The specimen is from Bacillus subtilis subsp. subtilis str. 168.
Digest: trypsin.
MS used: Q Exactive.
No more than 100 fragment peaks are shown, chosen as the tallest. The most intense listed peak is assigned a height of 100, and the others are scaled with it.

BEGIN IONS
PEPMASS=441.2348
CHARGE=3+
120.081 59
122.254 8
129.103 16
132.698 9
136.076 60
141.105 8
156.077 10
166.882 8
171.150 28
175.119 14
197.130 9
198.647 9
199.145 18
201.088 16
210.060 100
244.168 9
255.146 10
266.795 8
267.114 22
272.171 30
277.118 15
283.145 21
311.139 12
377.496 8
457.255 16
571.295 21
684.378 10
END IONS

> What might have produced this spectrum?
VVYFELNGQPR, 99%

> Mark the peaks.
120.081: immonium F; 136.076: immonium Y; 171.150: a2; 175.119: y1; 199.145: b2; 255.146: y2-NH3; 272.171: y2; 277.118: internal FE; 283.145: internal YF-CO; 311.139: internal YF; 457.255: y4; 571.295: y5; 684.378: y6